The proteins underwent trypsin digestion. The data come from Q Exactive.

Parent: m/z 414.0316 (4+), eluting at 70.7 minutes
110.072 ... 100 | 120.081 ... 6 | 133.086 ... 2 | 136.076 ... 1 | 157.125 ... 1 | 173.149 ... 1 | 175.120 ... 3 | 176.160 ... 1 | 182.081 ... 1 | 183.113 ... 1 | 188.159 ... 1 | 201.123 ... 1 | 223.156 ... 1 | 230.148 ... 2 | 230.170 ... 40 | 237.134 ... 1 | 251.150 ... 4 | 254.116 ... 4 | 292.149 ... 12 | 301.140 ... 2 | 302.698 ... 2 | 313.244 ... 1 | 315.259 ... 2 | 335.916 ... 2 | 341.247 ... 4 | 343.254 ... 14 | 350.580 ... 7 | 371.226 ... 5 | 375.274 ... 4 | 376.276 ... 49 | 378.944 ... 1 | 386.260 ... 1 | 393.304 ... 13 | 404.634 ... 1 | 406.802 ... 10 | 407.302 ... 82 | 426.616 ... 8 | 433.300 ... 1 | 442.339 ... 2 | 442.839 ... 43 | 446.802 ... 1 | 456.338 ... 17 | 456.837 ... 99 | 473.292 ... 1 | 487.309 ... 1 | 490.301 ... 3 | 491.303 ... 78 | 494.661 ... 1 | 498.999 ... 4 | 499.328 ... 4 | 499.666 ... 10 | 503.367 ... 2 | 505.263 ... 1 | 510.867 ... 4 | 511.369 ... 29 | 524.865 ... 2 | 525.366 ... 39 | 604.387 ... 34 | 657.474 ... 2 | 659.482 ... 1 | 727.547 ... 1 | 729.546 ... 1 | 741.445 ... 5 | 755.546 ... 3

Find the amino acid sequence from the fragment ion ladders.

Precursor (4+) at m/z 414.0316: neutral mass 1652.097 Da.

y series, reading in from the C-terminus, initial value water plus a proton (19.018):
y1 376.276: +357.258 = K(+229.16)
y2 491.303: +115.027 = D
y3 604.387: +113.084 = L/I
y4 741.445: +137.058 = H
Remainder from the last y ion to MH+: 911.66 = a gap, not read here

b series, reading in from the N-terminus, initial value a proton (1.007):
b1 343.254: +342.247 = L/I with the terminal +229.16
b2 456.338: +113.084 = L/I

Given the precursor mass, the b ion at 456.338 and the y ion at 741.445 break bonds that are 456.33 apart: perhaps K(+229.16) + V (order unknown)

That gives [TMT6plex]-LL{456.33}HLDK[TMT6plex]; these steps do not settle the rest. L = Leu or Ile.

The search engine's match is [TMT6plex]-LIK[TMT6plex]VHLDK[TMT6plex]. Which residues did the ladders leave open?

Gap 456.33 -> K[TMT6plex]V (456.326)
Calculated mass 1652.096 Da; observed 1652.097 Da.

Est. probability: 99%
Peak assignments: {"376.276": "y1+ +K[TMT6plex]", "491.303": "y2+ +D", "604.387": "y3+ +L", "302.698": "y3++", "741.445": "y4+ +H", "371.226": "y4++", "343.254": "b1+ +[TMT6plex]-L", "456.338": "b2+ +I", "407.302": "b3++ +K[TMT6plex]", "456.837": "b4++ +V", "525.366": "b5++ +H", "350.580": "b5+++", "426.616": "b7+++ +LD", "473.292": "y2-H2O+", "315.259": "a1+", "223.156": "int. HL-CO", "237.134": "int. VH", "251.150": "int. HL", "110.072": "immonium H", "230.170": "intact tag"}